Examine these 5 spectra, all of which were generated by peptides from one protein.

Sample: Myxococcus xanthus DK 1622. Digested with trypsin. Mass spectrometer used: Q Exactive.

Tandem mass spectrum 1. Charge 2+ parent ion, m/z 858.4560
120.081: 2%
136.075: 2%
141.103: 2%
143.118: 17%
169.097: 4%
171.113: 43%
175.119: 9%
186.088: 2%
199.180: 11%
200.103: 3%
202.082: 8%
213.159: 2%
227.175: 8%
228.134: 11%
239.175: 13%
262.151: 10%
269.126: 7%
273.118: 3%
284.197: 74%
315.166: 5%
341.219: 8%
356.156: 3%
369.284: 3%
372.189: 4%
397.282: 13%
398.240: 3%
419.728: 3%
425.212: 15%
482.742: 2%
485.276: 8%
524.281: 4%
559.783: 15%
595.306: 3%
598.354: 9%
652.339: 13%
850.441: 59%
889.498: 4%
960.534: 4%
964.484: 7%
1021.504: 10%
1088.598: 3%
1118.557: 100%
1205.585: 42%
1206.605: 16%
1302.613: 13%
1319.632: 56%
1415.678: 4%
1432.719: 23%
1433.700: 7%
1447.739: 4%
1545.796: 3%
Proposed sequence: AVIINSPGNPTGAVYSR
ID confidence: very strong, 99%
Assigned peaks:
120.081: 2% <unknown>
136.075: 2% <immonium Y>
141.103: 2% <unknown>
143.118: 17% <a2>
169.097: 4% <unknown>
171.113: 43% <b2>
175.119: 9% <y1>
186.088: 2% <unknown>
199.180: 11% <int(II-CO)>
200.103: 3% <unknown>
202.082: 8% <int(NS)>
213.159: 2% <int(VI)>
227.175: 8% <int(II)>
228.134: 11% <int(IN)>
239.175: 13% <unknown>
262.151: 10% <y2>
269.126: 7% <int(PGN)>
273.118: 3% <unknown>
284.197: 74% <b3>
315.166: 5% <int(INS)>
341.219: 8% <int(IIN)>
356.156: 3% <int(NSPG)>
369.284: 3% <a4>
372.189: 4% <unknown>
397.282: 13% <b4>
398.240: 3% <unknown>
419.728: 3% <unknown>
425.212: 15% <y3>
482.742: 2% <y9²⁺>
485.276: 8% <unknown>
524.281: 4% <y4>
559.783: 15% <y11²⁺>
595.306: 3% <unknown>
598.354: 9% <b6>
652.339: 13% <y6>
850.441: 59% <y8>
889.498: 4% <unknown>
960.534: 4% <unknown>
964.484: 7% <y9>
1021.504: 10% <y10>
1088.598: 3% <unknown>
1118.557: 100% <y11>
1205.585: 42% <y12>
1206.605: 16% <unknown>
1302.613: 13% <y13-NH3>
1319.632: 56% <y13>
1415.678: 4% <y14-NH3>
1432.719: 23% <y14>
1433.700: 7% <unknown>
1447.739: 4% <unknown>
1545.796: 3% <y15>

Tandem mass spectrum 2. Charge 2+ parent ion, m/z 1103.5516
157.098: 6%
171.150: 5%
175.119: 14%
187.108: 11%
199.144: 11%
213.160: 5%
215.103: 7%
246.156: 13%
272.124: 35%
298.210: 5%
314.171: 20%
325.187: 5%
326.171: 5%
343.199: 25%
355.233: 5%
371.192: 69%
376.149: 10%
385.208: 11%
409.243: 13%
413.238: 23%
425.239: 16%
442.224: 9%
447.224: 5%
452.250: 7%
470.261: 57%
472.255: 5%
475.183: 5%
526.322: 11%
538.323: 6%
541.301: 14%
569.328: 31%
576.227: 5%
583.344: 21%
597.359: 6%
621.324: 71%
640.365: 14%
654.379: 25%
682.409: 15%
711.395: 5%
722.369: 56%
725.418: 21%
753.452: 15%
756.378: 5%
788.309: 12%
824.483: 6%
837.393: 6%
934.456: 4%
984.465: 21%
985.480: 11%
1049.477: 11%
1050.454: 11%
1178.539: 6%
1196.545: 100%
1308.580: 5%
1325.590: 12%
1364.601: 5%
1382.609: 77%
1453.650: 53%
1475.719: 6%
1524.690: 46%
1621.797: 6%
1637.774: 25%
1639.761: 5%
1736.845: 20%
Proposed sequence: GVDVVVLAAGEPDFDTPDYVK
ID confidence: very strong, 99%
Assigned peaks:
157.098: 6% <b2>
171.150: 5% <int(VV-CO)>
175.119: 14% <unknown>
187.108: 11% <int(VD-CO)>
199.144: 11% <int(VV)>
213.160: 5% <int(VL)>
215.103: 7% <int(VD)>
246.156: 13% <unknown>
272.124: 35% <b3>
298.210: 5% <int(VVV)>
314.171: 20% <int(VDV)>
325.187: 5% <unknown>
326.171: 5% <unknown>
343.199: 25% <a4>
355.233: 5% <int(VLAA)>
371.192: 69% <b4>
376.149: 10% <int(PDY)>
385.208: 11% <unknown>
409.243: 13% <y3>
413.238: 23% <int(VDVV)>
425.239: 16% <unknown>
442.224: 9% <unknown>
447.224: 5% <unknown>
452.250: 7% <b5-H2O>
470.261: 57% <b5>
472.255: 5% <unknown>
475.183: 5% <int(PDFD)>
526.322: 11% <unknown>
538.323: 6% <unknown>
541.301: 14% <unknown>
569.328: 31% <b6>
576.227: 5% <int(PDFDT)>
583.344: 21% <unknown>
597.359: 6% <unknown>
621.324: 71% <y5>
640.365: 14% <unknown>
654.379: 25% <unknown>
682.409: 15% <b7>
711.395: 5% <unknown>
722.369: 56% <y6>
725.418: 21% <unknown>
753.452: 15% <b8>
756.378: 5% <unknown>
788.309: 12% <unknown>
824.483: 6% <b9>
837.393: 6% <y7>
934.456: 4% <unknown>
984.465: 21% <y8>
985.480: 11% <unknown>
1049.477: 11% <unknown>
1050.454: 11% <unknown>
1178.539: 6% <y10-H2O>
1196.545: 100% <y10>
1308.580: 5% <y11-NH3>
1325.590: 12% <y11>
1364.601: 5% <y12-H2O>
1382.609: 77% <y12>
1453.650: 53% <y13>
1475.719: 6% <unknown>
1524.690: 46% <y14>
1621.797: 6% <unknown>
1637.774: 25% <y15>
1639.761: 5% <unknown>
1736.845: 20% <y16>

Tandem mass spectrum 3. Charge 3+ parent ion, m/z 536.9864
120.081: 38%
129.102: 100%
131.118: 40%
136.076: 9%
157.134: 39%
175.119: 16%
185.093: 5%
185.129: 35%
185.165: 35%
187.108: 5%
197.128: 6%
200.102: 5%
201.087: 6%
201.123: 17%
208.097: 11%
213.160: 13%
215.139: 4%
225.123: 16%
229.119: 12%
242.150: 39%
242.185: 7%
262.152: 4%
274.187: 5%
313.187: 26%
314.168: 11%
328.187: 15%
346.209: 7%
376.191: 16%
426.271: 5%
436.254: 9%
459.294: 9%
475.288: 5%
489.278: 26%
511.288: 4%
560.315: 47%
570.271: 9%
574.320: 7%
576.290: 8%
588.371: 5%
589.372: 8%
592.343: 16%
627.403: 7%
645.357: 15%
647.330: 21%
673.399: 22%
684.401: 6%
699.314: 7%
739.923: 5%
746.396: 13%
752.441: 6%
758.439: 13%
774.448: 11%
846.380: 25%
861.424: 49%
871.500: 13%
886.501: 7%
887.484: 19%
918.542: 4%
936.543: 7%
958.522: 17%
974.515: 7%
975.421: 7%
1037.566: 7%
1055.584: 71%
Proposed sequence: LQAIKPSPTLALNSR
ID confidence: very strong, 99%
Assigned peaks:
120.081: 38% <unknown>
129.102: 100% <unknown>
131.118: 40% <unknown>
136.076: 9% <unknown>
157.134: 39% <unknown>
175.119: 16% <y1>
185.093: 5% <unknown>
185.129: 35% <unknown>
185.165: 35% <unknown>
187.108: 5% <unknown>
197.128: 6% <unknown>
200.102: 5% <unknown>
201.087: 6% <unknown>
201.123: 17% <unknown>
208.097: 11% <unknown>
213.160: 13% <unknown>
215.139: 4% <unknown>
225.123: 16% <b2-NH3>
229.119: 12% <unknown>
242.150: 39% <b2>
242.185: 7% <unknown>
262.152: 4% <y2>
274.187: 5% <unknown>
313.187: 26% <b3>
314.168: 11% <unknown>
328.187: 15% <unknown>
346.209: 7% <unknown>
376.191: 16% <y3>
426.271: 5% <b4>
436.254: 9% <y8²⁺>
459.294: 9% <unknown>
475.288: 5% <unknown>
489.278: 26% <y4>
511.288: 4% <unknown>
560.315: 47% <y5>
570.271: 9% <unknown>
574.320: 7% <unknown>
576.290: 8% <unknown>
588.371: 5% <unknown>
589.372: 8% <unknown>
592.343: 16% <y11²⁺>
627.403: 7% <unknown>
645.357: 15% <unknown>
647.330: 21% <unknown>
673.399: 22% <y6>
684.401: 6% <y13²⁺>
699.314: 7% <unknown>
739.923: 5% <y14-NH3²⁺>
746.396: 13% <unknown>
752.441: 6% <unknown>
758.439: 13% <unknown>
774.448: 11% <y7>
846.380: 25% <unknown>
861.424: 49% <unknown>
871.500: 13% <y8>
886.501: 7% <unknown>
887.484: 19% <unknown>
918.542: 4% <b9-H2O>
936.543: 7% <b9>
958.522: 17% <y9>
974.515: 7% <unknown>
975.421: 7% <unknown>
1037.566: 7% <y10-H2O>
1055.584: 71% <y10>
Probable co-eluting peptide: VEFETYMR, 2+, precursor 537.75. Ions: b2 229.12, y4 570.27, y5 699.31, y6 846.38, y7 975.42

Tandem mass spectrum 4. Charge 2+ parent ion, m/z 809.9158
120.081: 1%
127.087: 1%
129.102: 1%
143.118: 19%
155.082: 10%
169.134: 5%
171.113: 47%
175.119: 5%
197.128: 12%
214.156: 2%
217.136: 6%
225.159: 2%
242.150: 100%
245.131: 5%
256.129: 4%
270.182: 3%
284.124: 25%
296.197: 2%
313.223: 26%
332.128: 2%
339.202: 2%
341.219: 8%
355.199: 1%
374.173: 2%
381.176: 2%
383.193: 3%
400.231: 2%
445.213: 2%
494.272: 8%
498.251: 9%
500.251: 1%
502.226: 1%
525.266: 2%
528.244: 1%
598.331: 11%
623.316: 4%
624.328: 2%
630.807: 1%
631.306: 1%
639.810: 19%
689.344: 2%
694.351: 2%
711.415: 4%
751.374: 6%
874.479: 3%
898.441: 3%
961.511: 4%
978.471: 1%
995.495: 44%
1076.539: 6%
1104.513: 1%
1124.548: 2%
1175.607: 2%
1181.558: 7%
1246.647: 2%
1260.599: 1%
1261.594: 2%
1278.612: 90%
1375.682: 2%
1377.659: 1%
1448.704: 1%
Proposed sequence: VAAVPGEPFGAEGYVR
ID confidence: very strong, 99%
Assigned peaks:
120.081: 1% <immonium F>
127.087: 1% <int(PG-CO)>
129.102: 1% <unknown>
143.118: 19% <a2>
155.082: 10% <int(PG)>
169.134: 5% <int(VP-CO)>
171.113: 47% <b2>
175.119: 5% <y1>
197.128: 12% <int(VP)>
214.156: 2% <a3>
217.136: 6% <unknown>
225.159: 2% <unknown>
242.150: 100% <b3>
245.131: 5% <unknown>
256.129: 4% <unknown>
270.182: 3% <unknown>
284.124: 25% <int(PGE)>
296.197: 2% <unknown>
313.223: 26% <a4>
332.128: 2% <unknown>
339.202: 2% <int(AAVP)>
341.219: 8% <b4>
355.199: 1% <unknown>
374.173: 2% <int(EPF)>
381.176: 2% <int(PGEP)>
383.193: 3% <int(VPGE)>
400.231: 2% <unknown>
445.213: 2% <unknown>
494.272: 8% <y4>
498.251: 9% <y9²⁺>
500.251: 1% <unknown>
502.226: 1% <int(PFGAE)>
525.266: 2% <unknown>
528.244: 1% <int(PGEPF)>
598.331: 11% <unknown>
623.316: 4% <y5>
624.328: 2% <unknown>
630.807: 1% <y12-H2O²⁺>
631.306: 1% <y12-H2O²⁺ M+1>
639.810: 19% <y12²⁺>
689.344: 2% <y13²⁺>
694.351: 2% <y6>
711.415: 4% <unknown>
751.374: 6% <y7>
874.479: 3% <unknown>
898.441: 3% <y8>
961.511: 4% <unknown>
978.471: 1% <y9-NH3>
995.495: 44% <y9>
1076.539: 6% <unknown>
1104.513: 1% <unknown>
1124.548: 2% <unknown>
1175.607: 2% <unknown>
1181.558: 7% <y11>
1246.647: 2% <unknown>
1260.599: 1% <y12-H2O>
1261.594: 2% <y12-NH3>
1278.612: 90% <y12>
1375.682: 2% <unknown>
1377.659: 1% <unknown>
1448.704: 1% <unknown>

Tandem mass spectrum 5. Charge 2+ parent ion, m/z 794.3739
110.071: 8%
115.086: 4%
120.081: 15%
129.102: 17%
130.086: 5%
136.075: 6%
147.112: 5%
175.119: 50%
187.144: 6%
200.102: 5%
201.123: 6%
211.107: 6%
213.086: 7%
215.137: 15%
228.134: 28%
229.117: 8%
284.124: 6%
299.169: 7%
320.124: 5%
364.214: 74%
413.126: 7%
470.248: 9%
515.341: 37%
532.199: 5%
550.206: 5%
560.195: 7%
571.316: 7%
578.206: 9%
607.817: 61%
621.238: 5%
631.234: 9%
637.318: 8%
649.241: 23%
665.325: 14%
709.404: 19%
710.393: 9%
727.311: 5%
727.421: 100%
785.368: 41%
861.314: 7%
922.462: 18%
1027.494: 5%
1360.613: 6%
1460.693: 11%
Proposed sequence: EEDGFAPDPDAIRR
ID confidence: very strong, 99%
Assigned peaks:
110.071: 8% <unknown>
115.086: 4% <unknown>
120.081: 15% <immonium F>
129.102: 17% <unknown>
130.086: 5% <unknown>
136.075: 6% <unknown>
147.112: 5% <unknown>
175.119: 50% <y1>
187.144: 6% <unknown>
200.102: 5% <unknown>
201.123: 6% <unknown>
211.107: 6% <unknown>
213.086: 7% <int(PD)>
215.137: 15% <unknown>
228.134: 28% <unknown>
229.117: 8% <unknown>
284.124: 6% <int(APD)>
299.169: 7% <unknown>
320.124: 5% <int(DGF)>
364.214: 74% <unknown>
413.126: 7% <b4-H2O>
470.248: 9% <y8²⁺>
515.341: 37% <y4>
532.199: 5% <unknown>
550.206: 5% <unknown>
560.195: 7% <b5-H2O>
571.316: 7% <unknown>
578.206: 9% <b5>
607.817: 61% <y11²⁺>
621.238: 5% <unknown>
631.234: 9% <b6-H2O>
637.318: 8% <unknown>
649.241: 23% <b6>
665.325: 14% <y12²⁺>
709.404: 19% <y6-H2O>
710.393: 9% <y6-NH3>
727.311: 5% <unknown>
727.421: 100% <y6>
785.368: 41% <p-H2O²⁺>
861.314: 7% <b8>
922.462: 18% <y8-NH3>
1027.494: 5% <unknown>
1360.613: 6% <unknown>
1460.693: 11% <unknown>

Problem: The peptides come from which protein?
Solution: Aminotransferase (MXAN_3386, Q1D6Z0).

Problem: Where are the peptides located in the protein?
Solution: LQAIKPSPTLALNSR (7-21), GVDVVVLAAGEPDFDTPDYVK (29-49), EEDGFAPDPDAIRR (145-158), AVIINSPGNPTGAVYSR (166-182), VAAVPGEPFGAEGYVR (356-371).

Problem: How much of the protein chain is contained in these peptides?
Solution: 83/396 residues (21%).